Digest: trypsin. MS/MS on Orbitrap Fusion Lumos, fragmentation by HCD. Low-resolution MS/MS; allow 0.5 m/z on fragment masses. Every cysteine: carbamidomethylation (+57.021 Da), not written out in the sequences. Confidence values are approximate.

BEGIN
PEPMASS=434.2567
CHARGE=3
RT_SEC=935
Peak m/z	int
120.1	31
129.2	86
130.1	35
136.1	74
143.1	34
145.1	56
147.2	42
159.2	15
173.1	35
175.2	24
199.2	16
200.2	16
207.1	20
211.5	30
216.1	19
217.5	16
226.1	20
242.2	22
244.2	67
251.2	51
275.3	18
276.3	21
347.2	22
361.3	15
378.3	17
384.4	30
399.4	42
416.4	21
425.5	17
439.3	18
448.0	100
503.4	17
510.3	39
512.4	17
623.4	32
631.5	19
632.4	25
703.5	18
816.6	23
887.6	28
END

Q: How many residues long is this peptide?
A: 14 residues in total.

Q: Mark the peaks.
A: 129.2 [y1-H2O], 145.1 [a2], 147.2 [y1], 173.1 [b2], 216.1 [a3], 226.1 [b3-H2O], 244.2 [b3], 275.3 [y2], 631.5 [y6], 816.6 [y8], 887.6 [y9]

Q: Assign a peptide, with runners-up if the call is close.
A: TAAAVAGQSGVLKK
ID confidence: near certain

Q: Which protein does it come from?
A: Sulfide:quinone oxidoreductase, mitochondrial (A0A913XAE6), residues 333 to 346.

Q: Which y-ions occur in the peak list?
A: y1, y2, y6, y8 and y9.

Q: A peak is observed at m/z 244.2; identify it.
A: Peak m/z 244.2 -> b3: the first 3 residues (TAA), charge 1+.

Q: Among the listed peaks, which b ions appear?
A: b2 and b3.